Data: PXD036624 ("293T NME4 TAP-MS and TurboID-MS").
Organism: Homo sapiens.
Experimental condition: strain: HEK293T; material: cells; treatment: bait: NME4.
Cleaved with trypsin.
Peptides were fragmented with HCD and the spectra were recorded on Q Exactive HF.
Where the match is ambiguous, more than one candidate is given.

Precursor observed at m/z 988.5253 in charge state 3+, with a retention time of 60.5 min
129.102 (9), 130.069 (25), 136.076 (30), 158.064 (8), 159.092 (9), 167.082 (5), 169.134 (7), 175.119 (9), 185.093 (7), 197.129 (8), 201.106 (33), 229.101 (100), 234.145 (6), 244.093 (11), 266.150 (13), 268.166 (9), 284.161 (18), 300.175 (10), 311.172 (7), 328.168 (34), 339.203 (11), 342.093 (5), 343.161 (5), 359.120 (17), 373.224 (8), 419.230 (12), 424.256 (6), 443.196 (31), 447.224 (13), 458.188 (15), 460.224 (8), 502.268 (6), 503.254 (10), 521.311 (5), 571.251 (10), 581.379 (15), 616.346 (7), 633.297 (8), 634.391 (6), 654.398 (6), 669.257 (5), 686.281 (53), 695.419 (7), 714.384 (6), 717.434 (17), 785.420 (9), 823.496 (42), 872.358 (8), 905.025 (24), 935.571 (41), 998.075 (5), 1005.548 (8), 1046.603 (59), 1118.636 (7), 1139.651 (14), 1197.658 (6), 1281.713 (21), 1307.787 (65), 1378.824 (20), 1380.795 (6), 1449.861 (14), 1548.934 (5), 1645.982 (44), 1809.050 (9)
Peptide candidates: {"[Delta:H(2)C(2)]-MAVDQDWPSVYPVAAPFKPSAVPLPVR": 0.90}
Mods: an acetaldehyde adduct on the N-terminus
Error: +4.2 ppm
Share of listed intensity explained: 83%
Bond coverage: 17 of 26
Source protein: Small ribosomal subunit protein mS35 (MRPS35, P82673)
Taxon: Homo sapiens
Neutral mass: 2962.554 Da
Residues whose order the peaks leave open: S9-V10, P16-K18, P19-V22, P23-V26
Peak labels:
  130.069 a1
  136.076 imm(Y)
  158.064 b1
  159.092 imm(W)
  167.082 internal PS-18
  169.134 internal PV-28
  175.119 y1
  185.093 internal PS
  197.129 internal PV
  201.106 a2
  229.101 b2
  244.093 internal DQ
  266.150 internal PSV-18
  268.166 internal PVA
  284.161 internal PSV
  300.175 a3
  328.168 b3
  339.203 internal PVAA
  343.161 internal VDQ
  359.120 internal DQD
  373.224 internal PFK
  443.196 b4
  447.224 internal PSVY
  458.188 internal VDQD
  571.251 b5
  581.379 y5
  654.398 y12(2+)
  669.257 b6-17
  686.281 b6
  823.496 y16(2+)
  872.358 b7
  905.025 y17(2+)
  935.571 y9
  998.075 y19(2+)
  1046.603 y20(2+)
  1139.651 y21(2+)
  1307.787 y12
  1378.824 y13
  1449.861 y14
  1548.934 y15
  1645.982 y16
  1809.050 y17